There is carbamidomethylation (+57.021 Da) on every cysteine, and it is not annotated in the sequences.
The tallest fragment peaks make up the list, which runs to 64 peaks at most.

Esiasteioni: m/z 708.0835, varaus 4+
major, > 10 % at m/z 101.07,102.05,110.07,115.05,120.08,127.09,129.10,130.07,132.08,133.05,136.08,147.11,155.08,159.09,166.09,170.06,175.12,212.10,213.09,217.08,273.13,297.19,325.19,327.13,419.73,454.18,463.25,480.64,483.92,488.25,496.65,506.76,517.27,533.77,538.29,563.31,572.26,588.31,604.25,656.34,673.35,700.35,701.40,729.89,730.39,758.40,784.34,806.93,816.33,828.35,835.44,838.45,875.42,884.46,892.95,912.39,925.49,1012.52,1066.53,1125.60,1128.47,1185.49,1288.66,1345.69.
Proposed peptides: {"NW(diox)RDPDQTDGPGLGYLSSHIANVER": "possible, 55%"}
Neutral mass: 2828.305 Da
Assigned peaks: imm Q (101.07) | imm E (102.05) | imm H (110.07) | internal GP-CO (127.09) | imm Y (136.08) | internal GP (155.08) | imm W (159.09) | y1 (175.12) | internal GPG (212.10) | internal DP (213.09) | internal TD (217.08) | internal GPGL (325.19) | internal DGPG (327.13) | y7²⁺ (419.73) | y8²⁺ (463.25) | internal PGLGY (488.25) | y9²⁺ (506.76) | y4 (517.27) | y15³⁺ (538.29) | y10²⁺ (563.31) | y5 (588.31) | b4 (604.25) | y12²⁺ (673.35) | y6 (701.40) | y13²⁺ (729.89) | y13²⁺ iso1 (730.39) | y14²⁺ (758.40) | y15²⁺ (806.93) | b6 (816.33) | y16²⁺ (835.44) | y7 (838.45) | y17²⁺ (892.95) | y8 (925.49) | y9 (1012.52) | y10 (1125.60) | y11 (1288.66) | y12 (1345.69)

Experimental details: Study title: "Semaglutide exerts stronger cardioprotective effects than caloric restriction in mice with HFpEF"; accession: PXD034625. Sampled organism(s): Mus musculus. Sample details: material: blood plasma. For digestion, trypsin was used. Fragmentation by HCD.